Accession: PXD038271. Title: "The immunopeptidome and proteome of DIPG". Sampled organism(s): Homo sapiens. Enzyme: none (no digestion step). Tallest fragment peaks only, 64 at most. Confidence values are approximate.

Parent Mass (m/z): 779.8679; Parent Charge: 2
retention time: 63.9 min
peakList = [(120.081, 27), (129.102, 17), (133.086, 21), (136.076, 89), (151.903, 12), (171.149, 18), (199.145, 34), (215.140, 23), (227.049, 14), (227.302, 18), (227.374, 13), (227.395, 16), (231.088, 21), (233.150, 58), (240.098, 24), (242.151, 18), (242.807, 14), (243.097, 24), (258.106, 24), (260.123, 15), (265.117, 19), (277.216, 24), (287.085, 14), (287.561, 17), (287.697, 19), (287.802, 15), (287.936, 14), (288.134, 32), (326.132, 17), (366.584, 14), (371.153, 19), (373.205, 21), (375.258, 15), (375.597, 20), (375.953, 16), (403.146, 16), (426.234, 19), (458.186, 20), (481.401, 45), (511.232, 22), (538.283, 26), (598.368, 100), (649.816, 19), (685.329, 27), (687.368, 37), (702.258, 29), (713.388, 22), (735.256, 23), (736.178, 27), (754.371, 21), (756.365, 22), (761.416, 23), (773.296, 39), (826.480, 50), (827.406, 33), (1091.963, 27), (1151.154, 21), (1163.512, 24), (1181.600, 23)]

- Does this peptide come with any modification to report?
  Yes, specifically acetylation on the N-terminus.

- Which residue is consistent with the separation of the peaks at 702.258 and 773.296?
  A gap of 71.038 fits alanine (A), residue mass 71.037.

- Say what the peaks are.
  233.150 (y2 +TL); 687.368 (y5 +KYY); 243.097 (b2 +[Acetyl]-AE); 371.153 (b3 +Q); 458.186 (b4 +S); 702.258 (b6 +DE); 773.296 (b7 +A); 1163.512 (b10 +VKY); 215.140 (y2-18); 649.816 (y11-18^2+); 403.146 (internal SDEA); 136.076 (imm. Y)

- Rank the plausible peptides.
  [Acetyl]-AEQSDEAVKYYTL, firm

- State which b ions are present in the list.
  b2, b3, b4, b6, b7 and b10.

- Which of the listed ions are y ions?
  y2 and y5.